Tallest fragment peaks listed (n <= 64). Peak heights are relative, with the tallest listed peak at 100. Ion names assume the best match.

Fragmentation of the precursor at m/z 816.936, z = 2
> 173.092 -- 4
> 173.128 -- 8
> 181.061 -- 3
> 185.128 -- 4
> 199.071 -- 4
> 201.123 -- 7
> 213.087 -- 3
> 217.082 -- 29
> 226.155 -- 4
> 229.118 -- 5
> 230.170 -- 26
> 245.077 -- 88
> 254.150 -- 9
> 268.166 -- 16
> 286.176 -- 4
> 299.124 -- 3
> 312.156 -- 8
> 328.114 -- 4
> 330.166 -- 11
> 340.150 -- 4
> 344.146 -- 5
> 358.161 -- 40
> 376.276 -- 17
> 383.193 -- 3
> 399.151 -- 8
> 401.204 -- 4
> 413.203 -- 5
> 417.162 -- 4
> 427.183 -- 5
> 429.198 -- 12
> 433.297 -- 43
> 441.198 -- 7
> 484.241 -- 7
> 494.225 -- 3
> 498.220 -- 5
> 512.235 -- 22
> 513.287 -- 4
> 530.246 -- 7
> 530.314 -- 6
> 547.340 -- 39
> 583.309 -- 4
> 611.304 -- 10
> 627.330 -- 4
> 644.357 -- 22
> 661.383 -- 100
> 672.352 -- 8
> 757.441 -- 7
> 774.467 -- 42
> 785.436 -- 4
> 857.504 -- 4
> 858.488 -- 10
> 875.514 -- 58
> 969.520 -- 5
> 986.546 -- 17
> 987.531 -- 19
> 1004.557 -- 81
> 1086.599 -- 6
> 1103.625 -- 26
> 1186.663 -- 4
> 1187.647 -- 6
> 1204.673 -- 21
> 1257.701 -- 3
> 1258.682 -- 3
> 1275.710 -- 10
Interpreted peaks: 661.383: y4 | 245.077: b2 | 1004.557: y7 | 875.514: y6 | 433.297: y2 | 774.467: y5 | 358.161: b3 | 547.340: y3 | 217.082: a2 | 230.170: whole tag | 1103.625: y8 | 512.235: b5-H2O | 644.357: y4-NH3 | 1204.673: y9 | 987.531: y7-NH3 | 986.546: y7-H2O | 376.276: y1 | 268.166: internal IAT-H2O | 429.198: b4 | 330.166: a3 | 858.488: y6-NH3 | 1275.710: y10 | 611.304: b6-H2O | 173.128: internal TV-CO | 201.123: internal TV | 530.246: b5 | 757.441: y5-NH3 | 1187.647: y9-NH3 | 1086.599: y8-NH3 | 530.314: y3-NH3 | 229.118: internal VE | 173.092: internal AT | 340.150: b3-H2O | 401.204: a4 | 185.128: internal IA | 1186.663: y9-H2O | 286.176: internal IAT | 857.504: y6-H2O | 1258.682: y10-NH3 | 1257.701: y10-H2O
Proposed peptide: DEIATVETINNGK(tmt) (very high, 99%)
Calculated monoisotopic mass: 1631.8569 Da
Intensity explained: 87%
Bonds covered: 11 of 12
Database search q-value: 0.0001
Species: Mus musculus

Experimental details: Organism(s): Mus musculus. Sample details: run type: fraction series; material: liver; genotype: Hlcs floxed; time: 24 h fasted; tmt mix: eGFP-injected control and iCre-injected Hlcs liver knockout; fraction: 5. enzyme=trypsin. Spectra from Orbitrap Fusion Lumos, fragmentation method HCD.